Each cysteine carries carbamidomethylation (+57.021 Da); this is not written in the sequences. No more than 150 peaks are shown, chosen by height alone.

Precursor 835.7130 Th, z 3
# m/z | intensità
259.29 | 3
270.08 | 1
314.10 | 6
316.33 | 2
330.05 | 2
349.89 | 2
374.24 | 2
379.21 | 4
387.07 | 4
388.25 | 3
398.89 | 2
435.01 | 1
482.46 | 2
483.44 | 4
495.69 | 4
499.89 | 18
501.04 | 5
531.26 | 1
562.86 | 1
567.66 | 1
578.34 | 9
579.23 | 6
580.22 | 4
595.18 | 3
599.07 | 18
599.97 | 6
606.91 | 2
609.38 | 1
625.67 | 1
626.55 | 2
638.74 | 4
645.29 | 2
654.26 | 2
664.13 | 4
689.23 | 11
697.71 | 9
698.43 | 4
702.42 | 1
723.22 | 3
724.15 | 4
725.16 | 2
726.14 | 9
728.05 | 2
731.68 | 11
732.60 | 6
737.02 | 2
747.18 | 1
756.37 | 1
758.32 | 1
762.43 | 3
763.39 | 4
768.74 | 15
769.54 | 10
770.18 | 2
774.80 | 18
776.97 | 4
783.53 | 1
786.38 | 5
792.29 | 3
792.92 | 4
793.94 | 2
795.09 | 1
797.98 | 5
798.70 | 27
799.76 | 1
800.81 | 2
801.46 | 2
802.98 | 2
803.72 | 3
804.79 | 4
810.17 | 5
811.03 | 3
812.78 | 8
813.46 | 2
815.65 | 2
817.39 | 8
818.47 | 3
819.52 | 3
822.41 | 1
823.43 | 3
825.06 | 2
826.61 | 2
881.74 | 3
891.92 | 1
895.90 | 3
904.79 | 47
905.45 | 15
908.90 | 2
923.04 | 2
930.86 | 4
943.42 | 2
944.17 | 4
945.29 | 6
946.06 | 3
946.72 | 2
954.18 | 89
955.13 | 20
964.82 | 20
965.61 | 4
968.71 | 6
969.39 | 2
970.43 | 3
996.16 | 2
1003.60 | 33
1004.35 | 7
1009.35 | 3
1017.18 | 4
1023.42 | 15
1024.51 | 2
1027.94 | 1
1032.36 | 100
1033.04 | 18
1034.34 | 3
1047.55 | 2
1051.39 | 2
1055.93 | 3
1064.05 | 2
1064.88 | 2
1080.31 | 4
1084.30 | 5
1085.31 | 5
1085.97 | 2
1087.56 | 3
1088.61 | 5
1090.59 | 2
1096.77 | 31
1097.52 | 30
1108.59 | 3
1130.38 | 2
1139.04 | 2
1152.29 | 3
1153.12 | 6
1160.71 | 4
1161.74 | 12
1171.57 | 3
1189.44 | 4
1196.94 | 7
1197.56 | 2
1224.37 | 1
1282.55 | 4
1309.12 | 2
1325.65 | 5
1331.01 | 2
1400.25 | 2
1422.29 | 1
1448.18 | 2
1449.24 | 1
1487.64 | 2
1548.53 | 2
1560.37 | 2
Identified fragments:
y5	578.34
y9	1084.30
y13²⁺	812.78
y15²⁺	904.79
y16²⁺	954.18
y17²⁺	1003.60
y18²⁺	1032.36
y19²⁺	1096.77
b3	314.10
b5	499.89
b6	599.07
b14²⁺	768.74
b17²⁺	964.82
y18-NH3²⁺ or y18-H2O²⁺	1023.42
b5 13C	501.04
b6 13C	599.97
Putative IDs: {"(ac)-AAEEGVVIACHNKDEFDAQMTK": "firm"}
Calculated monoisotopic mass: 2504.1312 Da
Explained intensity: 44%
Bonds covered: 9 of 21
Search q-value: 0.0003
Precursor neutral mass: 2504.117 Da
Residues whose order the peaks leave open: A1-E3, I8-A9, C10-K13, E15-D17, A18-K22

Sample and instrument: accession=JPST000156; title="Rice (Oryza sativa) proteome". In terms of species, the sample is from Oryza sativa. The sample: material: undifferentiated cultured cells; extract: tryptic digest; fraction: IEF fraction 1. Digestion: trypsin. Source instrument: LTQ Orbitrap. Fragments were measured at unit resolution, so match them within 0.5 m/z.